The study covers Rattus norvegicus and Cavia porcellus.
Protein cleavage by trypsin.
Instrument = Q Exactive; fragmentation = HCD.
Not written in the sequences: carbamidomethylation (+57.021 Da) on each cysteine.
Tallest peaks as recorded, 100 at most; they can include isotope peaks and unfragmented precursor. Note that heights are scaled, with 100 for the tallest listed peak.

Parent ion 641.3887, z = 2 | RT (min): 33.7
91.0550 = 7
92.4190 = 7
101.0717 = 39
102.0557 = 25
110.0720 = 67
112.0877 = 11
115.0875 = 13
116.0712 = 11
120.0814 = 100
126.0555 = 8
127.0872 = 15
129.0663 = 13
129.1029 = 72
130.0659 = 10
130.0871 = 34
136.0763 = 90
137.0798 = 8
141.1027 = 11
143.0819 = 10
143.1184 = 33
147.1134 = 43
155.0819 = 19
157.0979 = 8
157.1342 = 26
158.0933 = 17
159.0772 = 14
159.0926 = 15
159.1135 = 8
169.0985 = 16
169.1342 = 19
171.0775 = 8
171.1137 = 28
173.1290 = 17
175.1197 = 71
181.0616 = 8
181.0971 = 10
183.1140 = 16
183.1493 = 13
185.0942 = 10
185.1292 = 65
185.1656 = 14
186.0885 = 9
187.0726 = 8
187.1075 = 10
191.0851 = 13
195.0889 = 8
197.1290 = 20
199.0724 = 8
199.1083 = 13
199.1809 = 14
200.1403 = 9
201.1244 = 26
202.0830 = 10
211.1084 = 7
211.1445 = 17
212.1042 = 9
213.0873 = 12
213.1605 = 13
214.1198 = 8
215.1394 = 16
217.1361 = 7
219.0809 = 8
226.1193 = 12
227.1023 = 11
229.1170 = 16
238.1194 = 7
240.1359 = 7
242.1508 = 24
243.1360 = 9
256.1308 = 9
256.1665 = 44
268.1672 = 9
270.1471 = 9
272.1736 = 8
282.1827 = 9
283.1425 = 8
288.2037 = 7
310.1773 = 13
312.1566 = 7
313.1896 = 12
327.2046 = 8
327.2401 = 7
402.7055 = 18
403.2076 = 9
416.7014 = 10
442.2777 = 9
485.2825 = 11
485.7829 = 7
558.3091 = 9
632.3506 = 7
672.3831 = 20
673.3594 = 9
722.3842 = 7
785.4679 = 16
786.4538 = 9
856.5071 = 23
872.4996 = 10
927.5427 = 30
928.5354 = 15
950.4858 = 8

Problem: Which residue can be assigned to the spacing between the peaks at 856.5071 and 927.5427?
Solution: The spacing comes out at 71.0356. That corresponds to alanine (A), residue mass 71.0371.

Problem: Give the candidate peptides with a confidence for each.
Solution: LAAVAAINAAIQR
Probability correct: 0.99
Other candidates: -

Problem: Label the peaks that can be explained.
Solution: 101.0717 is imm Q | 112.0877 is imm R-NH3 | 157.1342 is a2 | 158.0933 is y1-NH3 | 175.1197 is y1 | 185.1292 is b2 | 256.1665 is b3 | 672.3831 is y6 | 785.4679 is y7 | 856.5071 is y8 | 927.5427 is y9